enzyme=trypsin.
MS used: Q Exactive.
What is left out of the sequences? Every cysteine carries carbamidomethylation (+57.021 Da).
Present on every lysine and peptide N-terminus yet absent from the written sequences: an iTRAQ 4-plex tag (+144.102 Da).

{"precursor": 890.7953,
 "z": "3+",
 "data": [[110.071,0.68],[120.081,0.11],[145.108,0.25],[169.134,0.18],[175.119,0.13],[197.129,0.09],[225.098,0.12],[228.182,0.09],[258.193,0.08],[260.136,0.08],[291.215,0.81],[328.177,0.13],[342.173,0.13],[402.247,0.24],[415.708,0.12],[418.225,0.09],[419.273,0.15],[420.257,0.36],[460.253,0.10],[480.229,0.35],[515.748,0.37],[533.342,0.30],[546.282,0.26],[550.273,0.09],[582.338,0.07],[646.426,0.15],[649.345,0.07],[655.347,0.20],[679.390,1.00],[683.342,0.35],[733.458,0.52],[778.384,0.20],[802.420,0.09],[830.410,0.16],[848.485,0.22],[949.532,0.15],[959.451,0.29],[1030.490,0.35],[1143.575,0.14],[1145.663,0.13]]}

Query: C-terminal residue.
Lysine, K.

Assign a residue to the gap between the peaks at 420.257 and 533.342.
The distance between the peaks is 113.085, which fits the residue mass of leucine or isoleucine (L/I), 113.084.

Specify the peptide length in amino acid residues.
The peptide has 21 residues.

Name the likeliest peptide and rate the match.
1. LCQHFEALHSGTPVTN[+0.9840]SLLEK: 0.99

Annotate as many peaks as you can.
imm H = 110.071; imm F = 120.081; whole tag = 145.108; int. PV-CO = 169.134; int. PV = 197.129; int. HS = 225.098; b1 = 258.193; y1 = 291.215; b4(2+) = 342.173; y2-H2O = 402.247; b5(2+) = 415.708; b2 = 418.225; y2 = 420.257; b6(2+) = 480.229; b7(2+) = 515.748; y3 = 533.342; b3 = 546.282; y4 = 646.426; a4 = 655.347; b4 = 683.342; y5 = 733.458; a5 = 802.420; b5 = 830.410; y6 = 848.485; y7 = 949.532; b6 = 959.451; b7 = 1030.490; b8 = 1143.575; y9 = 1145.663

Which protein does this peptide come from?
Sperm acrosome-associated protein 9 (Spaca9, Q7TPM5), residues 79 to 99.

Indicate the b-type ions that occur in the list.
b1, b2, b3, b4, b5, b6, b7 and b8.